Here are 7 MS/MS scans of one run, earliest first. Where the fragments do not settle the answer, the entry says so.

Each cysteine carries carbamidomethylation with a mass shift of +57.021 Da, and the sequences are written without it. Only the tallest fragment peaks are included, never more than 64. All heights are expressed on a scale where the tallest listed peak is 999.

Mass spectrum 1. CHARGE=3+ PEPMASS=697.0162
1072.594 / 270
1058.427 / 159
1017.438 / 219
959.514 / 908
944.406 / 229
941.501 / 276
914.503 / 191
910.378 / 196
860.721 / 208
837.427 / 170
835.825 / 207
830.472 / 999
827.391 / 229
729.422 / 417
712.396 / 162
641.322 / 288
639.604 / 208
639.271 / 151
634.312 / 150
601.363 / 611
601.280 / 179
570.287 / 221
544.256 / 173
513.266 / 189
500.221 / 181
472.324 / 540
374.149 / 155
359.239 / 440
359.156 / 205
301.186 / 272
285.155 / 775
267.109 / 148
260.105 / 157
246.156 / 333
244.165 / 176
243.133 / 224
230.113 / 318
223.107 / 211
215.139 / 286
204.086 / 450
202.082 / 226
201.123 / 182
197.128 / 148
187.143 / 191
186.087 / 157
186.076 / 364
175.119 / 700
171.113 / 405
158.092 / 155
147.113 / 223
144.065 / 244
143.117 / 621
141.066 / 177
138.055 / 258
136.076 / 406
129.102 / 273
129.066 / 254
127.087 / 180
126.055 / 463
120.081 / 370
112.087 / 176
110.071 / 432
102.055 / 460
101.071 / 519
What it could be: {"AVNMQGQSNSLETQEIIAR": "almost certain"}
Assigned peaks:
1072.594 / 270 <y9>
1058.427 / 159 <?>
1017.438 / 219 <b10>
959.514 / 908 <y8>
944.406 / 229 <?>
941.501 / 276 <y8-H2O>
914.503 / 191 <?>
910.378 / 196 <?>
860.721 / 208 <?>
837.427 / 170 <y15++>
835.825 / 207 <?>
830.472 / 999 <y7>
827.391 / 229 <?>
729.422 / 417 <y6>
712.396 / 162 <y6-NH3>
641.322 / 288 <?>
639.604 / 208 <?>
639.271 / 151 <?>
634.312 / 150 <?>
601.363 / 611 <y5>
601.280 / 179 <b6>
570.287 / 221 <?>
544.256 / 173 <b5>
513.266 / 189 <?>
500.221 / 181 <?>
472.324 / 540 <y4>
374.149 / 155 <int(NMQ)>
359.239 / 440 <y3>
359.156 / 205 <int(ETQ)>
301.186 / 272 <y5++>
285.155 / 775 <b3>
267.109 / 148 <?>
260.105 / 157 <int(MQ)>
246.156 / 333 <y2>
244.165 / 176 <?>
243.133 / 224 <int(LE)>
230.113 / 318 <int(TQ)>
223.107 / 211 <?>
215.139 / 286 <int(LE-CO)>
204.086 / 450 <?>
202.082 / 226 <int(SN)>
201.123 / 182 <int(SL)>
197.128 / 148 <?>
187.143 / 191 <?>
186.087 / 157 <int(QG)>
186.076 / 364 <?>
175.119 / 700 <y1>
171.113 / 405 <b2>
158.092 / 155 <y1-NH3>
147.113 / 223 <?>
144.065 / 244 <?>
143.117 / 621 <a2>
141.066 / 177 <?>
138.055 / 258 <?>
136.076 / 406 <?>
129.102 / 273 <?>
129.066 / 254 <?>
127.087 / 180 <?>
126.055 / 463 <?>
120.081 / 370 <?>
112.087 / 176 <imm R-NH3>
110.071 / 432 <?>
102.055 / 460 <imm E>
101.071 / 519 <imm Q>

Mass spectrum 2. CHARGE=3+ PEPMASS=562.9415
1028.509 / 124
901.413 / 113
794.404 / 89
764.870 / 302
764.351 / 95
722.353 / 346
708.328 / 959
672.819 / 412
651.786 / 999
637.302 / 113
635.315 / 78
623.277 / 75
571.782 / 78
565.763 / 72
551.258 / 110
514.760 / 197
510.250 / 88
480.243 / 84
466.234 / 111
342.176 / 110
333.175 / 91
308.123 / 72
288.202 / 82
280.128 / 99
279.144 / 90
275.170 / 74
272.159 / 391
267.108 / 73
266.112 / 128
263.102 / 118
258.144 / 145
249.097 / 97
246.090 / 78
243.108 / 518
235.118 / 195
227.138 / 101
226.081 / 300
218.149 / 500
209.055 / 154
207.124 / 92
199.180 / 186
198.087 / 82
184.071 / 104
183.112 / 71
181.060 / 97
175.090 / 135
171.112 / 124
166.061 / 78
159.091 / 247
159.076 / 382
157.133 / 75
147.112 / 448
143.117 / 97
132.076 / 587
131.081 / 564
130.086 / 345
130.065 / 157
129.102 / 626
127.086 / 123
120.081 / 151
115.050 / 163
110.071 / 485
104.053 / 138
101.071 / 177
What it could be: {"SAILGDTQHESSWQK": "almost certain"}
Assigned peaks:
1028.509 / 124 <?>
901.413 / 113 <y7>
794.404 / 89 <?>
764.870 / 302 <y13++>
764.351 / 95 <y6>
722.353 / 346 <?>
708.328 / 959 <y12++>
672.819 / 412 <?>
651.786 / 999 <y11++>
637.302 / 113 <?>
635.315 / 78 <y5>
623.277 / 75 <y10++>
571.782 / 78 <?>
565.763 / 72 <y9++>
551.258 / 110 <?>
514.760 / 197 <?>
510.250 / 88 <y13+++>
480.243 / 84 <?>
466.234 / 111 <?>
342.176 / 110 <?>
333.175 / 91 <?>
308.123 / 72 <?>
288.202 / 82 <?>
280.128 / 99 <?>
279.144 / 90 <?>
275.170 / 74 <y2>
272.159 / 391 <b3>
267.108 / 73 <int(HE)>
266.112 / 128 <?>
263.102 / 118 <?>
258.144 / 145 <y2-NH3>
249.097 / 97 <int(HE-H2O)>
246.090 / 78 <?>
243.108 / 518 <?>
235.118 / 195 <?>
227.138 / 101 <?>
226.081 / 300 <?>
218.149 / 500 <?>
209.055 / 154 <?>
207.124 / 92 <?>
199.180 / 186 <?>
198.087 / 82 <?>
184.071 / 104 <?>
183.112 / 71 <?>
181.060 / 97 <?>
175.090 / 135 <?>
171.112 / 124 <int(LG)>
166.061 / 78 <?>
159.091 / 247 <imm W>
159.076 / 382 <b2>
157.133 / 75 <?>
147.112 / 448 <y1>
143.117 / 97 <int(LG-CO)>
132.076 / 587 <?>
131.081 / 564 <a2>
130.086 / 345 <y1-NH3>
130.065 / 157 <?>
129.102 / 626 <y1-H2O>
127.086 / 123 <?>
120.081 / 151 <?>
115.050 / 163 <?>
110.071 / 485 <imm H>
104.053 / 138 <?>
101.071 / 177 <imm Q>
Apparently also in the isolation window: NQVAMNPHNTVFDAK [z=3] - y2 (218.149), b2 (243.108), y3 (333.175), b3 (342.176), y4 (480.243), y7 (794.404), y9 (1028.509)

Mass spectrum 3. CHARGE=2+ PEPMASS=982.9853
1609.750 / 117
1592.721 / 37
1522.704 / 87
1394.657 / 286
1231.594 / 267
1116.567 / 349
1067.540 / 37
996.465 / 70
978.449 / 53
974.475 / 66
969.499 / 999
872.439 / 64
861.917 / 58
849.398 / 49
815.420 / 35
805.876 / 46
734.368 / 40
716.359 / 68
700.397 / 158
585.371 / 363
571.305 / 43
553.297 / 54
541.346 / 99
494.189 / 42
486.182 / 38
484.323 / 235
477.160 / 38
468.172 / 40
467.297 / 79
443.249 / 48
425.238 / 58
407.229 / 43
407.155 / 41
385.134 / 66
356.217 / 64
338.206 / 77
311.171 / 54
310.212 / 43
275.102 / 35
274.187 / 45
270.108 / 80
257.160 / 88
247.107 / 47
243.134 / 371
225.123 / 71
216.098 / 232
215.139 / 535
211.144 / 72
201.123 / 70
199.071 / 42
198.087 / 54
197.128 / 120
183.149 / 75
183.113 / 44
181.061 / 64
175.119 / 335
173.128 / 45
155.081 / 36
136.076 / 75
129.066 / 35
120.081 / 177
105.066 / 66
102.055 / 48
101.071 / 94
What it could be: unassigned

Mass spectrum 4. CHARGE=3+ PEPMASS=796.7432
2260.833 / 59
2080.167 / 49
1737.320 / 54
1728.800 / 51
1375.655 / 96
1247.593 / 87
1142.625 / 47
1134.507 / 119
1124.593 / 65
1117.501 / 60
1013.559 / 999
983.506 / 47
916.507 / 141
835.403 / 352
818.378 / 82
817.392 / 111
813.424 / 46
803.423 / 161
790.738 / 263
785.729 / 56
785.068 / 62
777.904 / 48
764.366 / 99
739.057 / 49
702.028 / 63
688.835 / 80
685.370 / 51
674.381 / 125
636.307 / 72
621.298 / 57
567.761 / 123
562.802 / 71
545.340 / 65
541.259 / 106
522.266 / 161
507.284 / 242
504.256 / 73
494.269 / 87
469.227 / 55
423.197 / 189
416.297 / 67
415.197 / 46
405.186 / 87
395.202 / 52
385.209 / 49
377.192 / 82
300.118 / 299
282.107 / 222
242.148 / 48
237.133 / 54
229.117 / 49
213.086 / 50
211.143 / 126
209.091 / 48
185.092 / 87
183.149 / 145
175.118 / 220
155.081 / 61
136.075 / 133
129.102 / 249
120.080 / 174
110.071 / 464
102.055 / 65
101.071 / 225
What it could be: {"EGVHVNQAPSDLQPLEEEKIR": "almost certain"}
Assigned peaks:
2260.833 / 59 <?>
2080.167 / 49 <?>
1737.320 / 54 <?>
1728.800 / 51 <?>
1375.655 / 96 <b13>
1247.593 / 87 <b12>
1142.625 / 47 <?>
1134.507 / 119 <b11>
1124.593 / 65 <y9-NH3>
1117.501 / 60 <?>
1013.559 / 999 <y8>
983.506 / 47 <y17++>
916.507 / 141 <y7>
835.403 / 352 <b8>
818.378 / 82 <b8-NH3>
817.392 / 111 <b8-H2O>
813.424 / 46 <?>
803.423 / 161 <y6>
790.738 / 263 <precursor-H2O+++>
785.729 / 56 <?>
785.068 / 62 <?>
777.904 / 48 <?>
764.366 / 99 <b7>
739.057 / 49 <?>
702.028 / 63 <?>
688.835 / 80 <?>
685.370 / 51 <y11++>
674.381 / 125 <y5>
636.307 / 72 <b6>
621.298 / 57 <?>
567.761 / 123 <b11++>
562.802 / 71 <y9-NH3++>
545.340 / 65 <y4>
541.259 / 106 <int(PSDLQ)>
522.266 / 161 <b5>
507.284 / 242 <y8++>
504.256 / 73 <b5-H2O>
494.269 / 87 <a5>
469.227 / 55 <int(PLEE)>
423.197 / 189 <b4>
416.297 / 67 <y3>
415.197 / 46 <?>
405.186 / 87 <b4-H2O>
395.202 / 52 <a4>
385.209 / 49 <?>
377.192 / 82 <?>
300.118 / 299 <int(PSD)>
282.107 / 222 <int(PSD-H2O)>
242.148 / 48 <int(LQ)>
237.133 / 54 <int(VH)>
229.117 / 49 <int(DL)>
213.086 / 50 <?>
211.143 / 126 <int(PL)>
209.091 / 48 <?>
185.092 / 87 <int(PS)>
183.149 / 145 <int(PL-CO)>
175.118 / 220 <y1>
155.081 / 61 <?>
136.075 / 133 <?>
129.102 / 249 <?>
120.080 / 174 <?>
110.071 / 464 <imm H>
102.055 / 65 <a1>
101.071 / 225 <imm Q>

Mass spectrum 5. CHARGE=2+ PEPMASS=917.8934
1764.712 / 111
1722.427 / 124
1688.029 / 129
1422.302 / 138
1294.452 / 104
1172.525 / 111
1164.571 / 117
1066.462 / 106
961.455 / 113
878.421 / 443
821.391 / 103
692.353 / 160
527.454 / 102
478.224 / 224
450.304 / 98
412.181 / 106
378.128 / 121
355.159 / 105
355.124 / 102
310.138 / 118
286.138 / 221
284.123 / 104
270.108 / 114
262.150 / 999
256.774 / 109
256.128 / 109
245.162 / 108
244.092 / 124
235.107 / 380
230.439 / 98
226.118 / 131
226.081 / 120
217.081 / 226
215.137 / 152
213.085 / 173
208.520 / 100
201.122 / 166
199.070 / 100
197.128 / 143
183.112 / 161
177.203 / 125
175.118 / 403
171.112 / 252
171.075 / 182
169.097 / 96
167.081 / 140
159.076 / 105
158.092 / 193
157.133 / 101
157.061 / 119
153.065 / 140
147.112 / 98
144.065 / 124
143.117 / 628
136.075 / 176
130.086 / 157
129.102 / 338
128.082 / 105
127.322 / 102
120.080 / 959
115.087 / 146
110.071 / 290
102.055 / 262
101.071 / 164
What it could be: {"GLDFDDFM(+15.99)GETITDSR": "almost certain"}
Assigned peaks:
1764.712 / 111 <?>
1722.427 / 124 <?>
1688.029 / 129 <?>
1422.302 / 138 <?>
1294.452 / 104 <?>
1172.525 / 111 <y10>
1164.571 / 117 <?>
1066.462 / 106 <?>
961.455 / 113 <y9-CH4SO>
878.421 / 443 <y8>
821.391 / 103 <y7>
692.353 / 160 <y6>
527.454 / 102 <?>
478.224 / 224 <y4>
450.304 / 98 <?>
412.181 / 106 <?>
378.128 / 121 <int(DFD)>
355.159 / 105 <?>
355.124 / 102 <?>
310.138 / 118 <?>
286.138 / 221 <b3>
284.123 / 104 <?>
270.108 / 114 <?>
262.150 / 999 <y2>
256.774 / 109 <?>
256.128 / 109 <?>
245.162 / 108 <?>
244.092 / 124 <?>
235.107 / 380 <?>
230.439 / 98 <?>
226.118 / 131 <?>
226.081 / 120 <?>
217.081 / 226 <?>
215.137 / 152 <?>
213.085 / 173 <?>
208.520 / 100 <?>
201.122 / 166 <?>
199.070 / 100 <?>
197.128 / 143 <?>
183.112 / 161 <?>
177.203 / 125 <?>
175.118 / 403 <y1>
171.112 / 252 <b2>
171.075 / 182 <?>
169.097 / 96 <?>
167.081 / 140 <?>
159.076 / 105 <?>
158.092 / 193 <y1-NH3>
157.133 / 101 <?>
157.061 / 119 <?>
153.065 / 140 <?>
147.112 / 98 <?>
144.065 / 124 <?>
143.117 / 628 <a2>
136.075 / 176 <?>
130.086 / 157 <?>
129.102 / 338 <?>
128.082 / 105 <?>
127.322 / 102 <?>
120.080 / 959 <imm F>
115.087 / 146 <?>
110.071 / 290 <?>
102.055 / 262 <imm E>
101.071 / 164 <?>

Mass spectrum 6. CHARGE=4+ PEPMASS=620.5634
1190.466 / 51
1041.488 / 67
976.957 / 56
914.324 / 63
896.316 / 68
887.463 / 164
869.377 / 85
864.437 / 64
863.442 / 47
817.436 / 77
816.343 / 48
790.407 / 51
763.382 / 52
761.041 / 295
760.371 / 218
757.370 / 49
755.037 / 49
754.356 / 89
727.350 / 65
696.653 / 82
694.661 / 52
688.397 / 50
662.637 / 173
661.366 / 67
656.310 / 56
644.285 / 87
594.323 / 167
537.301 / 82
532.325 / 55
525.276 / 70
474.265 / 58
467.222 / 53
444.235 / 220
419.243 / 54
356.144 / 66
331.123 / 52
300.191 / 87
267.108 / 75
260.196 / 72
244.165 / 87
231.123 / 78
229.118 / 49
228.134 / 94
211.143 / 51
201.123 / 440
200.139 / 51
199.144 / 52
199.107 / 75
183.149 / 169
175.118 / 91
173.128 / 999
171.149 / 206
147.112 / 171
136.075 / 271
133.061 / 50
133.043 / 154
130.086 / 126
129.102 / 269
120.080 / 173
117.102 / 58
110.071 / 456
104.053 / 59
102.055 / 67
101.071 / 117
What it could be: {"SLVVQFSVKHEQDIDCGGGYIK": "highly likely"}
Assigned peaks:
1190.466 / 51 <?>
1041.488 / 67 <?>
976.957 / 56 <y17++>
914.324 / 63 <?>
896.316 / 68 <?>
887.463 / 164 <?>
869.377 / 85 <y8>
864.437 / 64 <?>
863.442 / 47 <b15++>
817.436 / 77 <?>
816.343 / 48 <?>
790.407 / 51 <?>
763.382 / 52 <?>
761.041 / 295 <?>
760.371 / 218 <y20+++>
757.370 / 49 <?>
755.037 / 49 <?>
754.356 / 89 <y7>
727.350 / 65 <y19+++>
696.653 / 82 <?>
694.661 / 52 <?>
688.397 / 50 <?>
662.637 / 173 <?>
661.366 / 67 <?>
656.310 / 56 <?>
644.285 / 87 <?>
594.323 / 167 <y6>
537.301 / 82 <y5>
532.325 / 55 <?>
525.276 / 70 <?>
474.265 / 58 <?>
467.222 / 53 <?>
444.235 / 220 <?>
419.243 / 54 <?>
356.144 / 66 <?>
331.123 / 52 <?>
300.191 / 87 <b3>
267.108 / 75 <int(HE)>
260.196 / 72 <y2>
244.165 / 87 <?>
231.123 / 78 <?>
229.118 / 49 <int(DI)>
228.134 / 94 <int(VQ)>
211.143 / 51 <?>
201.123 / 440 <b2>
200.139 / 51 <int(VQ-CO)>
199.144 / 52 <int(VV)>
199.107 / 75 <?>
183.149 / 169 <?>
175.118 / 91 <?>
173.128 / 999 <a2>
171.149 / 206 <int(VV-CO)>
147.112 / 171 <y1>
136.075 / 271 <imm Y>
133.061 / 50 <?>
133.043 / 154 <imm C(cam)>
130.086 / 126 <y1-NH3>
129.102 / 269 <y1-H2O>
120.080 / 173 <imm F>
117.102 / 58 <?>
110.071 / 456 <imm H>
104.053 / 59 <?>
102.055 / 67 <imm E>
101.071 / 117 <imm Q>

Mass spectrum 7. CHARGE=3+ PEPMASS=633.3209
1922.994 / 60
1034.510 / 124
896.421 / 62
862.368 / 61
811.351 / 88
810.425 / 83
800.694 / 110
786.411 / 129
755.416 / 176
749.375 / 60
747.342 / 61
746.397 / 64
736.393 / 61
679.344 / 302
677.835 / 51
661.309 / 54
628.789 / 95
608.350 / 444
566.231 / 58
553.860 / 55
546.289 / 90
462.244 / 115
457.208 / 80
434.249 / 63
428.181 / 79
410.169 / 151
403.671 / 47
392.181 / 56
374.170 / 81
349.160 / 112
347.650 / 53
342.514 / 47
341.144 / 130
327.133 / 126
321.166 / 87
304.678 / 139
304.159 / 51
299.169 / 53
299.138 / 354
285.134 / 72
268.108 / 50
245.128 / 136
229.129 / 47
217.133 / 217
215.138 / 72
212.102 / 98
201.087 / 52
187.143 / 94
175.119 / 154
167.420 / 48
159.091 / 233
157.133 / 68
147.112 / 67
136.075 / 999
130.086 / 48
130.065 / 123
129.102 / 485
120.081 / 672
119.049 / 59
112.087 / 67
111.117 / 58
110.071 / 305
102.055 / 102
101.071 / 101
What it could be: {"YYTLPFETQFPGGHLK": "highly likely"}
Assigned peaks:
1922.994 / 60 <?>
1034.510 / 124 <?>
896.421 / 62 <b7-H2O>
862.368 / 61 <?>
811.351 / 88 <?>
810.425 / 83 <?>
800.694 / 110 <?>
786.411 / 129 <y14++>
755.416 / 176 <y7>
749.375 / 60 <?>
747.342 / 61 <?>
746.397 / 64 <?>
736.393 / 61 <?>
679.344 / 302 <y12++>
677.835 / 51 <?>
661.309 / 54 <?>
628.789 / 95 <?>
608.350 / 444 <y6>
566.231 / 58 <?>
553.860 / 55 <?>
546.289 / 90 <?>
462.244 / 115 <int(PGGHL)>
457.208 / 80 <?>
434.249 / 63 <?>
428.181 / 79 <b3>
410.169 / 151 <b3-H2O>
403.671 / 47 <?>
392.181 / 56 <?>
374.170 / 81 <int(PFE)>
349.160 / 112 <int(PGGH)>
347.650 / 53 <?>
342.514 / 47 <?>
341.144 / 130 <?>
327.133 / 126 <b2>
321.166 / 87 <?>
304.678 / 139 <y6++>
304.159 / 51 <?>
299.169 / 53 <?>
299.138 / 354 <a2>
285.134 / 72 <?>
268.108 / 50 <?>
245.128 / 136 <int(PF)>
229.129 / 47 <?>
217.133 / 217 <int(PF-CO)>
215.138 / 72 <int(TL)>
212.102 / 98 <int(PGG)>
201.087 / 52 <?>
187.143 / 94 <int(TL-CO)>
175.119 / 154 <?>
167.420 / 48 <?>
159.091 / 233 <?>
157.133 / 68 <?>
147.112 / 67 <y1>
136.075 / 999 <imm Y>
130.086 / 48 <y1-NH3>
130.065 / 123 <?>
129.102 / 485 <y1-H2O>
120.081 / 672 <imm F>
119.049 / 59 <?>
112.087 / 67 <?>
111.117 / 58 <?>
110.071 / 305 <imm H>
102.055 / 102 <imm E>
101.071 / 101 <imm Q>

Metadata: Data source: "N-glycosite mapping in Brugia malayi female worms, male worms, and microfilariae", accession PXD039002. Taxon: Brugia malayi. Experimental condition: material: whole worms; time: adult male; treatment: PNGase F deglycosylation in 18O water; extract: total tryptic peptides (no enrichment). The peptides result from digestion with trypsin. Instrument of acquisition: Q Exactive.